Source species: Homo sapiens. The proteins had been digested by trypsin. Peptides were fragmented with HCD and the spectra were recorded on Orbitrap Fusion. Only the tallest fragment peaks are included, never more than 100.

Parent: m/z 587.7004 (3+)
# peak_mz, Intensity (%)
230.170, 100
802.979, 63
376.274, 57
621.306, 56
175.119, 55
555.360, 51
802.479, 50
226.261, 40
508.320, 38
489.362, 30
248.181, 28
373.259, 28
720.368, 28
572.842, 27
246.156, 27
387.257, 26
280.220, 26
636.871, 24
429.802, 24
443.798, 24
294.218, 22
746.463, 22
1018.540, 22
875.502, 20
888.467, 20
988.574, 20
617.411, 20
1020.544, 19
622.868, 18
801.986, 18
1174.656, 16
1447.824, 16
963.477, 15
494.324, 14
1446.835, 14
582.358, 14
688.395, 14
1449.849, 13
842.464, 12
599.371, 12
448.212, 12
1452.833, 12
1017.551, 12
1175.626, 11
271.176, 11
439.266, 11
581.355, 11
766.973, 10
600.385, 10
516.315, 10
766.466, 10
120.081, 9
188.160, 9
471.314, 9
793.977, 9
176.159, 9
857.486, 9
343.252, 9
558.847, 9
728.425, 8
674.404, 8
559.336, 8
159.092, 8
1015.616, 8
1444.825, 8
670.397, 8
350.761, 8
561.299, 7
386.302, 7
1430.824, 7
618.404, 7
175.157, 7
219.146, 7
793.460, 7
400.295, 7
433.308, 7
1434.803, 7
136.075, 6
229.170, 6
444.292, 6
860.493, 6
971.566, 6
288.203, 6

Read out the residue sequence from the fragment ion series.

The precursor appears at m/z 587.7004 with charge 3+; its neutral mass is 1760.079 Da.

In the y series, reading runs from the C-terminus and begins at water plus a proton (19.018):
y1 376.274: +357.256 = K(+229.16)
y2 489.362: +113.088 = L/I
y3 617.411: +128.049 = Q
y4 746.463: +129.052 = E
y5 875.502: +129.039 = E
y6 988.574: +113.072 = L/I
y7 1174.656: +186.082 = W
What is left from the last y ion to MH+: 586.43 = K(+229.16) with the terminal +229.16

For the matched peptide, (tmt)-K(tmt)WLEEQLK(tmt), the calculated mass is 1760.080 Da. Note that the steps do not separate L from I.

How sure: near certain
Fragment matches: 376.27 -> y1, 489.36 -> y2, 617.41 -> y3, 746.46 -> y4, 875.50 -> y5, 988.57 -> y6, 1174.66 -> y7, 294.22 -> b1++, 387.26 -> b2++, 443.80 -> b3++, 1015.62 -> b4, 508.32 -> b4++, 572.84 -> b5++, 636.87 -> b6++, 600.39 -> y3-NH3, 857.49 -> y5-H2O, 971.57 -> y6-NH3, 159.09 -> Imm-W, 230.17 -> cleaved tag